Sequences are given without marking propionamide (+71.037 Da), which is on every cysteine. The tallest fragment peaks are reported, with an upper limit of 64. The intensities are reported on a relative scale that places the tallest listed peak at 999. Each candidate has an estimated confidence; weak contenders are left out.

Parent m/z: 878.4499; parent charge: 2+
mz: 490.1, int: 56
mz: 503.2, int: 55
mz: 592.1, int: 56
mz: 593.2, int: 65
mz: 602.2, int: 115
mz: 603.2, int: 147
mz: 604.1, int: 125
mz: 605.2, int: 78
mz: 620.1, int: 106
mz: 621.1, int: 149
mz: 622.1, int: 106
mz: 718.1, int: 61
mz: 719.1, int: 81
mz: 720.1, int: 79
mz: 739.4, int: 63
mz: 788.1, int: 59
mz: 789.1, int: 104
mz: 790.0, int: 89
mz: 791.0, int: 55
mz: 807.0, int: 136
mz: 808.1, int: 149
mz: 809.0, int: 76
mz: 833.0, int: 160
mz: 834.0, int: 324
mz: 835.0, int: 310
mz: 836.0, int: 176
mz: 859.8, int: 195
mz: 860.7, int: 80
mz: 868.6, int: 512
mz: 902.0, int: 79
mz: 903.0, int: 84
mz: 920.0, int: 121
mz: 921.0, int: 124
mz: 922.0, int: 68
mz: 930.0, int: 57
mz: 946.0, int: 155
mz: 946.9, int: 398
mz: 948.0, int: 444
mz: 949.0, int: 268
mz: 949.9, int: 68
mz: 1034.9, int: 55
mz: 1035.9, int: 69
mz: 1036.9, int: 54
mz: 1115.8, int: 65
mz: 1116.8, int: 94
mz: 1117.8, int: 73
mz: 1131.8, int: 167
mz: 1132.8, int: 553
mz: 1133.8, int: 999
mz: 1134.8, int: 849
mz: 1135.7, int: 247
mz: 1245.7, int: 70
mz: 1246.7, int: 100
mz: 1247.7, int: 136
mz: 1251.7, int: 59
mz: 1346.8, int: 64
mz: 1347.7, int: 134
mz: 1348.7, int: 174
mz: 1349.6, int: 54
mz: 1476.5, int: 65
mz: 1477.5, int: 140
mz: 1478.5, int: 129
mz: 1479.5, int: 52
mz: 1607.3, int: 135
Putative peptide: VFDFLVDSINKAMEK [almost certain]
Calculated monoisotopic mass: 1754.8913 Da
Error: -3.4 ppm
Share of listed intensity explained: 1%
Order not shown by the fragments: V1-F4, L5-K15
Peak labels:
* 1247.7 = y11+

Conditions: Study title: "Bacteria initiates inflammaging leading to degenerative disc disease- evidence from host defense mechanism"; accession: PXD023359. Source organism: Homo sapiens. Sample details: clinical group: normal disc. The proteins underwent trypsin digestion. MS/MS on LTQ Orbitrap Velos, fragmentation by CID. Fragment masses are of low resolution, good to about 0.5 m/z.